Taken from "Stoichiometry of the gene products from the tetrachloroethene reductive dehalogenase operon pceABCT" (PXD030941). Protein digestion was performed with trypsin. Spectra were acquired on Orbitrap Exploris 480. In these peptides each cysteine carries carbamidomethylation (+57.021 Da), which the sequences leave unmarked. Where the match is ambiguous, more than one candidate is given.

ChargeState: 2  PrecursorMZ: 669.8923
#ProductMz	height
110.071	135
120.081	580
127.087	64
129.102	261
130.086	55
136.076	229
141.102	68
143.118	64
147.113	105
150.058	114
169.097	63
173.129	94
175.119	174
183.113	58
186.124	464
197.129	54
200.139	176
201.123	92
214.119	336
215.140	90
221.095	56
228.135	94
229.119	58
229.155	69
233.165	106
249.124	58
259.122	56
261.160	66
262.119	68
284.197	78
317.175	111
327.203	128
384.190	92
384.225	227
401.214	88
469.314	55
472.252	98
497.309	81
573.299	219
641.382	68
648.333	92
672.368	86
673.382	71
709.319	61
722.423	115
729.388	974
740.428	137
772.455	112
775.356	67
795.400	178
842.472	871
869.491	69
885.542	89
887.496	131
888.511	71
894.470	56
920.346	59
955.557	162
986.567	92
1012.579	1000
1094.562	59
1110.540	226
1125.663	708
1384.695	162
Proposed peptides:
- NVLGILGVTAPER (confidence 0.99)
PTMs: none
Elemental formula: C59H103N17O18
Theoretical neutral mass: 1337.7667 Da
Mass error: +2.5 ppm
Explained intensity: 58%
Residues whose order the peaks leave open: N1-V2, P11-E12
Fragment ions:
1012.579  y10
729.388  y7
842.472  y8
1125.663  y11
186.124  a2
214.119  b2
384.225  b4
573.299  y5
175.119  y1
955.557  y9
327.203  b3
472.252  y4
173.129  int(VT-28)
384.190  y3-17
201.123  int(VT)
401.214  y3
672.368  y6
497.309  b5
284.197  int(LGI)
141.102  int(AP-28)
169.097  int(AP)
183.113  int(VT-18)
469.314  a5